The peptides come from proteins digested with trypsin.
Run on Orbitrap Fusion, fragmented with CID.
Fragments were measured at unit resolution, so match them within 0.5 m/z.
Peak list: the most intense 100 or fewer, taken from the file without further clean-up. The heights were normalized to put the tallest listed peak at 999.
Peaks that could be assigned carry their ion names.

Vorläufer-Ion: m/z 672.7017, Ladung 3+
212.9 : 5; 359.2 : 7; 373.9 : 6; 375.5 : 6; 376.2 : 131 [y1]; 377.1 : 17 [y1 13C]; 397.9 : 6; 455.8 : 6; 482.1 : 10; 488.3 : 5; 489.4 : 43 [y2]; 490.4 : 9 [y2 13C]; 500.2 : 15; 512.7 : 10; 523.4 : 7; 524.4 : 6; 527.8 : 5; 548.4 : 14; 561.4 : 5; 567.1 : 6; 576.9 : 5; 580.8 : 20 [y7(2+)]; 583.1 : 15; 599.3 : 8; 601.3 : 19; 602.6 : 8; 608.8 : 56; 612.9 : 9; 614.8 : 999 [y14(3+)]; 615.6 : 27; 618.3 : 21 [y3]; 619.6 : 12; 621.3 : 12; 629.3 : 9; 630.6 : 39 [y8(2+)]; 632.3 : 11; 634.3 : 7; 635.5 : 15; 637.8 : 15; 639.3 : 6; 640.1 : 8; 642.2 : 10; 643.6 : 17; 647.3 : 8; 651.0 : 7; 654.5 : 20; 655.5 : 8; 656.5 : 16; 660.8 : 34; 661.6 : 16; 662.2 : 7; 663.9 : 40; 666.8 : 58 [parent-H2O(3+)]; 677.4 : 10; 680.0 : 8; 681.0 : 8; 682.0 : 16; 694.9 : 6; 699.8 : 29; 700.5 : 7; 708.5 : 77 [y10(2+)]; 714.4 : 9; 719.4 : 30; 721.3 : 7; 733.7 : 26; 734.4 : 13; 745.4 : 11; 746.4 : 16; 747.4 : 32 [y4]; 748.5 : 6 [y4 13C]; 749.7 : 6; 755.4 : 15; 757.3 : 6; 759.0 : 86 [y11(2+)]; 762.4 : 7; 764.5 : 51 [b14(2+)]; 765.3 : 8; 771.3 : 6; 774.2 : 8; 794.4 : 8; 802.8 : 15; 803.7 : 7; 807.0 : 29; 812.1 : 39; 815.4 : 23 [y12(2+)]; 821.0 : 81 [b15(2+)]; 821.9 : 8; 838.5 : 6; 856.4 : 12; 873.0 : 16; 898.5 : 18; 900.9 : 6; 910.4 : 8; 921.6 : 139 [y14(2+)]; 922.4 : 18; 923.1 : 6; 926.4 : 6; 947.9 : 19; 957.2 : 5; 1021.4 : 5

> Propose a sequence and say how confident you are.
* SSPDLTGVVHIYEELK[TMT6plex] [99%]

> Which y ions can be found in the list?
y1, y2, y3, y4, y7, y8, y10, y11, y12 and y14.

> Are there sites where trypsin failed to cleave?
No missed cleavages.

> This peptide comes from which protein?
TOM1-like protein 2 (TOM1L2, Q6ZVM7), residues 130 to 145.

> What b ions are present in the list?
b14 and b15.